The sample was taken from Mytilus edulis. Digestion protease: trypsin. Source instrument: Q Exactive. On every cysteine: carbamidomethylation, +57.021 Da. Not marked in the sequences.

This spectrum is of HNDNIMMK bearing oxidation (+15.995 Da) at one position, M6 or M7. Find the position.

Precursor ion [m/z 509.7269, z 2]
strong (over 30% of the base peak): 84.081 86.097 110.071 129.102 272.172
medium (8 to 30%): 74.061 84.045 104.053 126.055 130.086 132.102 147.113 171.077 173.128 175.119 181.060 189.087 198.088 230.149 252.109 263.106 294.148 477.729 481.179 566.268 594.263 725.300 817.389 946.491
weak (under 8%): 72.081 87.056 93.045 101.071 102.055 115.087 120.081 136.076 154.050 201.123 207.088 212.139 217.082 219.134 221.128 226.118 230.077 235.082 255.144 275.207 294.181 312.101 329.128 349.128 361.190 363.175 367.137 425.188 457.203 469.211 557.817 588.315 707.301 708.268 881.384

The modified site is M7, giving HNDNIMM[Oxidation]K. y2 at 294.148 and b6 at 725.300 can be matched with the modification on M7, but not with it on M6.

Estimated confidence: near certain
Peaks accounted for:
  84.08 K-NH3 immonium
  86.10 L/I immonium
  87.06 N immonium
  104.05 M immonium
  110.07 H immonium
  129.10 y1-H2O
  130.09 y1-NH3
  147.11 y1
  230.15 y2-CH4SO
  235.08 b2-NH3
  252.11 b2
  294.15 y2
  349.13 b3-H2O
  361.19 y3-CH4SO
  367.14 b3
  425.19 y3
  457.20 int. NDNI
  477.73 parent-CH4SO 2+
  481.18 b4
  566.27 a5
  588.32 y5-CH4SO
  594.26 b5
  725.30 b6
  817.39 y7-CH4SO
  881.38 y7